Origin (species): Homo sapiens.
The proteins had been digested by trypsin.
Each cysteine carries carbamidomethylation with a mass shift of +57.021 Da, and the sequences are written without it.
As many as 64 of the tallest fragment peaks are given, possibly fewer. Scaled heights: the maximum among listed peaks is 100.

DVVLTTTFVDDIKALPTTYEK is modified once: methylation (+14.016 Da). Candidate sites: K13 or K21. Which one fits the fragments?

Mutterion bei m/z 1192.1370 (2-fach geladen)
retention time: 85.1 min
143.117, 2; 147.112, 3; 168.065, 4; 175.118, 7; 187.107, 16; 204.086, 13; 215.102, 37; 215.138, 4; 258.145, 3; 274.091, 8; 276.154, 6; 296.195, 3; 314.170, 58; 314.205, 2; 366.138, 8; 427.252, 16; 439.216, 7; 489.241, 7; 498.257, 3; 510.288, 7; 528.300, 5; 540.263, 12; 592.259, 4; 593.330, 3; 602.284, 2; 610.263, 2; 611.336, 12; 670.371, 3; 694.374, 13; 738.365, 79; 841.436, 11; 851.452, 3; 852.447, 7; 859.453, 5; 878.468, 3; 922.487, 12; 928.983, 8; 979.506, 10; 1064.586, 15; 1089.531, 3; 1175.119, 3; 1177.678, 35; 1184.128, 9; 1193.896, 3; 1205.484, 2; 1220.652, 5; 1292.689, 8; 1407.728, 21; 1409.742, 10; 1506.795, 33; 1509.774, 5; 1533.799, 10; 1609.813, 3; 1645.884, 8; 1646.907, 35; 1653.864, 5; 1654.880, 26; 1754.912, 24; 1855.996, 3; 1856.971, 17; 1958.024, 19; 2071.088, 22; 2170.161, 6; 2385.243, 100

The site turns out to be K13: DVVLTTTFVDDIK[Methyl]ALPTTYEK. There is a fit between y4 at 540.263, y6 at 738.365 and y8 at 922.487 and K13, and none between y4 at 540.263, y6 at 738.365 and y8 at 922.487 and K21.

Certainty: 90%
Assignments: 147.112 (y1); 187.107 (a2); 215.102 (b2); 215.138 (LT internal); 258.145 (y2-H2O); 276.154 (y2); 296.195 (VLT-H2O internal); 314.170 (b3); 314.205 (VLT internal); 427.252 (b4); 439.216 (y3); 510.288 (b5-H2O); 528.300 (b5); 540.263 (y4); 592.259 (PTTYE internal); 611.336 (b6-H2O); 738.365 (y6); 851.452 (y7); 859.453 (b8-H2O); 922.487 (y8); 1064.586 (y9); 1177.678 (y10); 1407.728 (y12); 1506.795 (y13); 1645.884 (b15); 1653.864 (y14); 1754.912 (y15)